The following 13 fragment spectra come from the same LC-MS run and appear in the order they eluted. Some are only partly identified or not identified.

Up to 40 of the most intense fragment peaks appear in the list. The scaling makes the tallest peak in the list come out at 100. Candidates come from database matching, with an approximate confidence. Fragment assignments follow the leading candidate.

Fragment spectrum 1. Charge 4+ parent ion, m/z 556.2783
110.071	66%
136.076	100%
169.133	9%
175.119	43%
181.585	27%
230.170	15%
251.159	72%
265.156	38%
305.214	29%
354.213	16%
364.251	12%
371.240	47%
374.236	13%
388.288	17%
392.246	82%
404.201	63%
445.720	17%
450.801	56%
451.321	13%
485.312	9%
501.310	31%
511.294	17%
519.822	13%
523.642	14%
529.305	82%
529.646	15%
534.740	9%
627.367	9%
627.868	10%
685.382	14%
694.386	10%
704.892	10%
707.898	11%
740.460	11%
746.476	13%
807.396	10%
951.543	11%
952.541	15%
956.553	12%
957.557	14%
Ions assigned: y1 (175.119) | y3 (371.240) | y5++ (450.801) | b1 (392.246) | b2 (529.305) | b2++ (265.156) | b4 (807.396) | b4++ (404.201) | b6++ (534.740) | y3-NH3 (354.213) | y6-H3PO4++ (485.312) | b2-H2O (511.294) | a1 (364.251) | a2 (501.310) | Imm-H (110.071) | Imm-Y (136.076) | intact tag (305.214)
Possible sequences:
1. [TMTpro]-SHYDM[Oxidation]NSS[Phospho]PK[TMTpro]PVR (0.95)
Mods: a TMTpro tag on the N-terminus, oxidation on M5, phosphorylation on S8 and a TMTpro tag on K10; Intensity explained: 66%

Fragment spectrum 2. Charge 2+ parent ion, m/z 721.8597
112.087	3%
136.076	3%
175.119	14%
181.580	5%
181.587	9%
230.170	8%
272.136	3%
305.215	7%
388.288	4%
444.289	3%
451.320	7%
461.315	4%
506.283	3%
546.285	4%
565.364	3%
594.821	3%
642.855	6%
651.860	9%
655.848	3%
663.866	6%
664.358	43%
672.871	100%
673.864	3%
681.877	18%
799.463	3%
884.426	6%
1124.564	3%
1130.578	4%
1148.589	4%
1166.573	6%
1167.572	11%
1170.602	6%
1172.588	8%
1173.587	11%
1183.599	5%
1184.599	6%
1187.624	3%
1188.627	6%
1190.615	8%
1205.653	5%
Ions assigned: y1 (175.119) | b1 (461.315) | y2-NH3 (272.136) | y7-H3PO4 (884.426) | b7-H3PO4 (1170.602) | parent-H3PO4++ (672.871) | Imm-R-NH3 (112.087) | Imm-Y (136.076) | intact tag (305.215)
Possible sequences:
1. [TMTpro]-RYSIS[Phospho]YNR (0.50)
2. [TMTpro]-RYS[Phospho]ISYNR (0.35)
The peaks do not settle the modification site.

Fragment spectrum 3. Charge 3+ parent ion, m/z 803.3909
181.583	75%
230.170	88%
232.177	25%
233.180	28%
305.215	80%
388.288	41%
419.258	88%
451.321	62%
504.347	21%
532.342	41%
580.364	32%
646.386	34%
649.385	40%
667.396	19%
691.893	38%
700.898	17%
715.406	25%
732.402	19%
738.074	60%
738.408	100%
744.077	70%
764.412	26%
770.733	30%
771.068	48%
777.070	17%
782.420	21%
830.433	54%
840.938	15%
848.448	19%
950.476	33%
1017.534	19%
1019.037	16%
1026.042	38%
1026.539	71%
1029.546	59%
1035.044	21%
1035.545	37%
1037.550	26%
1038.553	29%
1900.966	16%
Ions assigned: y1 (451.321) | y2 (580.364) | b1 (419.258) | b2 (532.342) | b3 (646.386) | y3-H3PO4 (649.385) | y4-H3PO4 (764.412) | y6-H3PO4 (950.476) | y7-H3PO4++ (691.893) | b4-H3PO4 (715.406) | b5-H3PO4 (830.433) | b9-H3PO4++ (782.420) | a2 (504.347) | parent-H3PO4+++ (770.733) | intact tag (305.215) | parent-H3PO4+++ M+1 (771.068)
Possible sequences:
1. [TMTpro]-NINS[Phospho]DK[TMTpro]GEDS[Phospho]EK[TMTpro] (0.99)
Mods: a TMTpro tag on the N-terminus, phosphorylation on S4, a TMTpro tag on K6, phosphorylation on S10 and a TMTpro tag on K12; Intensity explained: 42%

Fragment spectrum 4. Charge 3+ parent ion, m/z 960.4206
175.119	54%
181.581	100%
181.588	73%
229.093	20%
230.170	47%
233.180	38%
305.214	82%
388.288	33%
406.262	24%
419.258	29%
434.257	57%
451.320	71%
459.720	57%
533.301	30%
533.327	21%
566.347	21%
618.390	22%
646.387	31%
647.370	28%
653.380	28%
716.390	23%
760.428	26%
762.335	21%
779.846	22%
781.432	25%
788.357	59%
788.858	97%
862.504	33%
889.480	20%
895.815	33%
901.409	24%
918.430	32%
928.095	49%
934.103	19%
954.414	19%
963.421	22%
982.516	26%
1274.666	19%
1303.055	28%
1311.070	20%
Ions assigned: y1 (175.119) | y7 (918.430) | y7++ (459.720) | y13++ (788.357) | b1 (419.258) | b2 (533.301) | b3 (646.387) | b4 (760.428) | y7-NH3 (901.409) | y13-NH3++ (779.846) | a3 (618.390) | parent-H2O+++ (954.414) | intact tag (305.214) | y13++ M+1 (788.858)
Possible sequences:
1. [TMTpro]-NNLNDS[Phospho]FDSLNNNDNNNMNRR (0.90)
Mods: a TMTpro tag on the N-terminus and phosphorylation on S6; Intensity explained: 39%

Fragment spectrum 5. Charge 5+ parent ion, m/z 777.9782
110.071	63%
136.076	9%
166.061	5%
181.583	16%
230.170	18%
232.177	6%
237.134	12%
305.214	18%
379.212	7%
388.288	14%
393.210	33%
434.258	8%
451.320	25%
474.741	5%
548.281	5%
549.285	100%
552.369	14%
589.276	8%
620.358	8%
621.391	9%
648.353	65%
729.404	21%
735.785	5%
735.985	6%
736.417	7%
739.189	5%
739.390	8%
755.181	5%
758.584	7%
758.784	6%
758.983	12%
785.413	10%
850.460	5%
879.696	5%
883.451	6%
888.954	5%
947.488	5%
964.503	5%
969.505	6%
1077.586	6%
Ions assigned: y1 (451.320) | y2 (552.369) | b1 (434.258) | b2 (549.285) | b3 (648.353) | b4 (785.413) | b4++ (393.210) | b5++ (474.741) | b7++ (589.276) | y3-H3PO4 (621.391) | y4-H3PO4 (736.417) | y5-H3PO4 (850.460) | y6-H3PO4 (964.503) | y7-H3PO4 (1077.586) | a3 (620.358) | internal VH (237.134) | Imm-H (110.071) | Imm-Y (136.076) | intact tag (305.214)
Possible sequences:
1. [TMTpro]-EDVHYNDEEEK[TMTpro]K[TMTpro]S[Phospho]DLNNDS[Phospho]TK[TMTpro] (0.95)
Mods: a TMTpro tag on the N-terminus, a TMTpro tag on K11, a TMTpro tag on K12, phosphorylation on S13, phosphorylation on S19 and a TMTpro tag on K21; Intensity explained: 71%

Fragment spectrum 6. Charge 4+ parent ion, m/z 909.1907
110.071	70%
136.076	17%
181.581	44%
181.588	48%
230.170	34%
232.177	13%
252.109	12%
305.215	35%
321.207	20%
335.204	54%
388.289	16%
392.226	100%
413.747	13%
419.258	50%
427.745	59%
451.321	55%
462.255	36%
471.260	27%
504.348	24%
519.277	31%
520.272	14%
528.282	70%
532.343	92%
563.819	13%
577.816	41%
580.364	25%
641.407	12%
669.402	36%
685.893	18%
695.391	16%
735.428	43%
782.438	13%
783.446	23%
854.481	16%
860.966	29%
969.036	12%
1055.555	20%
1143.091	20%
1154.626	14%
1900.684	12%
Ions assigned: y1 (451.321) | y2 (580.364) | y3 (695.391) | y6++ (685.893) | y7++ (735.428) | b1 (419.258) | b2 (532.343) | b3 (669.402) | b3++ (335.204) | b4 (783.446) | b4++ (392.226) | b5 (854.481) | b5++ (427.745) | b6++ (471.260) | b7 (1055.555) | b7++ (528.282) | b8 (1154.626) | b8++ (577.816) | y12-H3PO4++ (969.036) | b6-H2O++ (462.255) | b7-H2O++ (519.277) | a2 (504.348) | a3 (641.407) | internal HN (252.109) | Imm-H (110.071) | Imm-Y (136.076) | intact tag (305.215)
Possible sequences:
1. [TMTpro]-NIHNASNVYS[Phospho]DGS[Phospho]NQVVENK[TMTpro]DEK[TMTpro] (0.80)
2. [TMTpro]-NIHNASNVY[Phospho]SDGS[Phospho]NQVVENK[TMTpro]DEK[TMTpro] (0.15)
The peaks do not settle the modification site.

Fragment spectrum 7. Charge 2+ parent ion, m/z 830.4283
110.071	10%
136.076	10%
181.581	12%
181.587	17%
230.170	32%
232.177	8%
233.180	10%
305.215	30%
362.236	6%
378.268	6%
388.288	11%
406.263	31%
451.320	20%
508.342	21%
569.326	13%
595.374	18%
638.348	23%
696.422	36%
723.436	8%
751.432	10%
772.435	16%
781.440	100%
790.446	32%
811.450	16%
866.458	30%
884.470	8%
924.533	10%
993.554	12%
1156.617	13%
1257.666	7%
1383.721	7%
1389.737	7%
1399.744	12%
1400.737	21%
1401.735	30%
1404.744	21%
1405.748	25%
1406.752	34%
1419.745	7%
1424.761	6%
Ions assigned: y1 (451.320) | y2 (508.342) | y3 (595.374) | y4 (696.422) | y5 (811.450) | y6 (924.533) | b1 (406.263) | b2 (569.326) | y7-H3PO4 (993.554) | y8-H3PO4 (1156.617) | b3-H3PO4 (638.348) | b4-H3PO4 (751.432) | b5-H3PO4 (866.458) | a1 (378.268) | parent-H3PO4++ (781.440) | Imm-Y (136.076) | intact tag (305.215)
Possible sequences:
1. [TMTpro]-TYS[Phospho]LDTSGK[TMTpro] (0.99)
Mods: a TMTpro tag on the N-terminus, phosphorylation on S3 and a TMTpro tag on K9; Intensity explained: 54%

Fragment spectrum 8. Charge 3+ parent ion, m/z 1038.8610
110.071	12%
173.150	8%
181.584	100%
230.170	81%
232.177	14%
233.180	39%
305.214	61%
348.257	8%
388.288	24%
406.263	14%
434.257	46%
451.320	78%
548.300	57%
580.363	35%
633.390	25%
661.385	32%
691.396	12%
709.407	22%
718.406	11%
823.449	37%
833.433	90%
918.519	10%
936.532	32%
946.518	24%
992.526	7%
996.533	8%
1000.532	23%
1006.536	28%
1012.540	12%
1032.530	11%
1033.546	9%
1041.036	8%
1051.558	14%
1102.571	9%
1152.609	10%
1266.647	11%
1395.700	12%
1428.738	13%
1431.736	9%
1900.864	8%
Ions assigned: y1 (451.320) | y2 (580.363) | y3 (709.407) | y4 (823.449) | y5 (936.532) | y6 (1051.558) | y7 (1152.609) | y8 (1266.647) | y9 (1395.700) | b1 (434.257) | b2 (548.300) | b3 (661.385) | b4 (718.406) | b5 (833.433) | b6 (946.518) | b7 (1033.546) | y3-H2O (691.396) | y5-H2O (918.519) | y12-H3PO4++ (992.526) | b8-H3PO4 (1102.571) | b14-H3PO4++ (1041.036) | a1 (406.263) | a3 (633.390) | intact tag (305.214)
Possible sequences:
1. [TMTpro]-ENIGDISS[Phospho]SK[TMTpro]ENTDINEEK[TMTpro] (0.60)
2. [TMTpro]-ENIGDISSS[Phospho]K[TMTpro]ENTDINEEK[TMTpro] (0.35)
The peaks do not settle the modification site.

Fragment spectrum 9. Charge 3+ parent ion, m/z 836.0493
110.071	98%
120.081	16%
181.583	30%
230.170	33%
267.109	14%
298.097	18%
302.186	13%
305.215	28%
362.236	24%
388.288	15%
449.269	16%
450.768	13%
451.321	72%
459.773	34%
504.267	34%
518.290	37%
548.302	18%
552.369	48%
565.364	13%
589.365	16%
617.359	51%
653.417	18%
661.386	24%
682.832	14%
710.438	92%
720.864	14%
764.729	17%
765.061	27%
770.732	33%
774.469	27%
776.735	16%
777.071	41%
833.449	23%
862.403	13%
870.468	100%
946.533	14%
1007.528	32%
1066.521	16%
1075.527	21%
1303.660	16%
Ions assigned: y1 (451.321) | y2 (552.369) | y3 (653.417) | y4 (710.438) | y5 (870.468) | y6 (1007.528) | y6++ (504.267) | y9++ (682.832) | b1 (362.236) | b2 (449.269) | b5 (862.403) | b3-H3PO4 (518.290) | b4-H3PO4 (617.359) | internal EH (267.109) | internal HC[Carbamidomethyl] (298.097) | Imm-H (110.071) | Imm-F (120.081) | intact tag (305.215)
Possible sequences:
1. [TMTpro]-GSS[Phospho]VFS[Phospho]INNEHC[Carbamidomethyl]GTTK[TMTpro] (0.98)
Mods: a TMTpro tag on the N-terminus, phosphorylation on S3, phosphorylation on S6, carbamidomethylation on C12 and a TMTpro tag on K16; Intensity explained: 61%

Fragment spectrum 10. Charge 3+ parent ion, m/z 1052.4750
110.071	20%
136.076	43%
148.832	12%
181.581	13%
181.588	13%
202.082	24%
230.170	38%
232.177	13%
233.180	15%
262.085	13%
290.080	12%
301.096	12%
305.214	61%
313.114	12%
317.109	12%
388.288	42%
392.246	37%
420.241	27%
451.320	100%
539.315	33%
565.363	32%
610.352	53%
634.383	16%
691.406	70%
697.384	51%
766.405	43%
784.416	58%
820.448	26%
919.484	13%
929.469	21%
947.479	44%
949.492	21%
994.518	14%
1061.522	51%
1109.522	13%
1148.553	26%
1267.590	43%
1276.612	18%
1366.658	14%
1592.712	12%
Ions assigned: y1 (451.320) | y2 (565.363) | b1 (392.246) | b2 (539.315) | b3 (610.352) | b4 (697.384) | b5 (784.416) | b6 (947.479) | b7 (1061.522) | b8 (1148.553) | b9 (1276.612) | b12 (1592.712) | y3-H3PO4 (634.383) | y4-H3PO4 (691.406) | y5-H3PO4 (820.448) | y6-H3PO4 (949.492) | y7-H3PO4 (1109.522) | y9-H3PO4 (1267.590) | y10-H3PO4 (1366.658) | b5-H2O (766.405) | b6-H2O (929.469) | a6 (919.484) | internal NS (202.082) | internal TC[Carbamidomethyl] (262.085) | internal C[Carbamidomethyl]E (290.080) | internal NSD (317.109) | Imm-Y (136.076) | intact tag (305.214)
Possible sequences:
1. [TMTpro]-SFASSYNSQNSDVVGTC[Carbamidomethyl]EEGS[Phospho]NK[TMTpro] (0.99)
Mods: a TMTpro tag on the N-terminus, carbamidomethylation on C17, phosphorylation on S21 and a TMTpro tag on K23; Intensity explained: 81%

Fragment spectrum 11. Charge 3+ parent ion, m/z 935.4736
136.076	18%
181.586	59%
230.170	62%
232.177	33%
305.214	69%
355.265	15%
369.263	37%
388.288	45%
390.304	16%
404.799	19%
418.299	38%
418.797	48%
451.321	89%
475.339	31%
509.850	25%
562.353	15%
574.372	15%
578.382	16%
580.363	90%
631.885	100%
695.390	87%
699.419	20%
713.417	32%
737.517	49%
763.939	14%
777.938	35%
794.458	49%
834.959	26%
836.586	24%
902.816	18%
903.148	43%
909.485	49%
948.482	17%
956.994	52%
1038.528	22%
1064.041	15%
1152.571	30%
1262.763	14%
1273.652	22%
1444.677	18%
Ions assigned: y1 (451.321) | y2 (580.363) | y3 (695.390) | y4 (794.458) | y5 (909.485) | y6 (1038.528) | y7 (1152.571) | y9 (1444.677) | b1 (737.517) | b1++ (369.263) | b2 (836.586) | b2++ (418.797) | b3++ (475.339) | y2-H2O (562.353) | b4-H3PO4++ (509.850) | b5-H3PO4++ (574.372) | b6-H3PO4 (1262.763) | b6-H3PO4++ (631.885) | b7-H3PO4++ (713.417) | b8-H3PO4++ (777.938) | b9-H3PO4++ (834.959) | b11-H3PO4++ (956.994) | b13-H3PO4++ (1064.041) | parent-H3PO4+++ (902.816) | Imm-Y (136.076) | intact tag (305.214) | parent-H3PO4+++ M+1 (903.148)
Possible sequences:
1. [TMTpro]-K[TMTpro]VIS[Phospho]EDYENEDVDEK[TMTpro] (0.99)
Mods: a TMTpro tag on the N-terminus, a TMTpro tag on K1, phosphorylation on S4 and a TMTpro tag on K15; Intensity explained: 74%

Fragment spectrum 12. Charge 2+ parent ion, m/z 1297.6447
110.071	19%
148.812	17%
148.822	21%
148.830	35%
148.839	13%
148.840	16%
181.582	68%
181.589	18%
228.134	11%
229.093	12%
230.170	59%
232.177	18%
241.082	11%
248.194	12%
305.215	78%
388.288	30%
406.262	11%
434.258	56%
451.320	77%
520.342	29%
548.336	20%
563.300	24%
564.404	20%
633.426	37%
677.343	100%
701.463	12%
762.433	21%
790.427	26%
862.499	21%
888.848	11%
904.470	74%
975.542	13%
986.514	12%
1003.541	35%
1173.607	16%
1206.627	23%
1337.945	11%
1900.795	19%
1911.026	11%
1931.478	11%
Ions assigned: y1 (451.320) | b1 (434.258) | b2 (563.300) | b3 (677.343) | b4 (790.427) | b5 (904.470) | b6 (1003.541) | y2-H3PO4 (520.342) | y3-H3PO4 (633.426) | y5-H3PO4 (862.499) | y8-H3PO4 (1206.627) | b6-NH3 (986.514) | b8-H2O (1173.607) | a1 (406.262) | a4 (762.433) | a6 (975.542) | internal NI (228.134) | intact tag (305.215)
Possible sequences:
1. [TMTpro]-EENINVSTVNTENDIS[Phospho]K[TMTpro] (0.99)
Mods: a TMTpro tag on the N-terminus, phosphorylation on S16 and a TMTpro tag on K17; Intensity explained: 59%

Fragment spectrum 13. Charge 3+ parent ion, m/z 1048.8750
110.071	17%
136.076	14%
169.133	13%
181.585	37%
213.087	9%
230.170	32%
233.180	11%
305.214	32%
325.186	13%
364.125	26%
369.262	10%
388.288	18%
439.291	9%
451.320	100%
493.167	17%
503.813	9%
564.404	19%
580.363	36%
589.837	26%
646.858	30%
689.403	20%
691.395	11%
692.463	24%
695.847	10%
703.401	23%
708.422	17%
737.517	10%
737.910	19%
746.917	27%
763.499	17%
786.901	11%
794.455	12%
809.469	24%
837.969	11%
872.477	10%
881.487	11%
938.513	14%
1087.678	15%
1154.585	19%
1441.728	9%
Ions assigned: y1 (451.320) | y2 (580.363) | y3 (708.422) | y4 (809.469) | y5 (938.513) | y7 (1154.585) | y10 (1441.728) | b1 (737.517) | b1++ (369.262) | b7++ (695.847) | y3-NH3 (691.395) | b3-H3PO4++ (439.291) | b4-H3PO4++ (503.813) | b6-H3PO4++ (589.837) | b7-H3PO4++ (646.858) | b8-H3PO4++ (703.401) | b9-H3PO4++ (746.917) | b9-H2O++ (786.901) | intact tag (305.214)
Possible sequences:
1. [TMTpro]-K[TMTpro]AS[Phospho]EGDNISLSSLSEETQEK[TMTpro] (0.99)
Mods: a TMTpro tag on the N-terminus, a TMTpro tag on K1, phosphorylation on S3 and a TMTpro tag on K20; Intensity explained: 54%

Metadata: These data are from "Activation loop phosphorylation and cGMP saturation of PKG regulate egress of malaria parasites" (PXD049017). Taxon: Plasmodium falciparum 3D7. Recorded for this sample: strain: 3D7; material: schizonts; treatment: compound 2 for 2 h then washout for 15 min; extract: phosphopeptides (SMOAC TiO2 and Fe-NTA), high pH reversed-phase fraction; tmt mix: PKG-GFP control, pkg T695A and pkg T695E lines (rapamycin treated), 3 biological x 2 technical replicates; fraction: 4. Digestion enzyme: trypsin. Measured on Orbitrap Eclipse (HCD).